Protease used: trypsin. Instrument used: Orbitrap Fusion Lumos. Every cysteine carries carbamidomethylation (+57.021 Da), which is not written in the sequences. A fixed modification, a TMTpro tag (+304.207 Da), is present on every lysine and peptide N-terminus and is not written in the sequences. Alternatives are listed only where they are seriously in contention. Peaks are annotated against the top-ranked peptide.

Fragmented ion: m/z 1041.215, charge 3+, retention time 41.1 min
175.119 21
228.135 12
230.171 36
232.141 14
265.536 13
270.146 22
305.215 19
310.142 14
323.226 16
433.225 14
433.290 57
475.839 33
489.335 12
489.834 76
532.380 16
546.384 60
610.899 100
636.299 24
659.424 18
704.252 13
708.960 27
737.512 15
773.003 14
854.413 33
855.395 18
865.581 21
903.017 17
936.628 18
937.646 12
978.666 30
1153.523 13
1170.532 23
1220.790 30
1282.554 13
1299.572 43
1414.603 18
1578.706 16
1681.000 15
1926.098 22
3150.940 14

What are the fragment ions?
m/z 175.119: y1
m/z 228.135: int(VQ)
m/z 232.141: y2
m/z 305.215: intact tag
m/z 310.142: y6-NH3²⁺
m/z 433.290: b2²⁺
m/z 489.834: b3²⁺
m/z 546.384: b4²⁺
m/z 610.899: b5²⁺
m/z 636.299: y6
m/z 659.424: b6²⁺
m/z 708.960: b7²⁺
m/z 737.512: b1
m/z 854.413: y8
m/z 865.581: b2
m/z 903.017: b10-H2O²⁺
m/z 978.666: b3
m/z 1170.532: y11
m/z 1220.790: b5
m/z 1282.554: y12-NH3
m/z 1299.572: y12
m/z 1414.603: y13

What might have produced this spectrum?
  KQLIEPVQYDEQGMAFSTSEGR (99%)

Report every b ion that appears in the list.
b1, b2, b3, b4, b5, b6 and b7.

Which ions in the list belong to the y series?
y1, y2, y6, y8, y11, y12 and y13.

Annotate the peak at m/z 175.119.
The peak at m/z 175.119 belongs to y1, i.e. the last residue (R), charge 1+.

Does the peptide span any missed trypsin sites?
1; cleavage was missed after K1.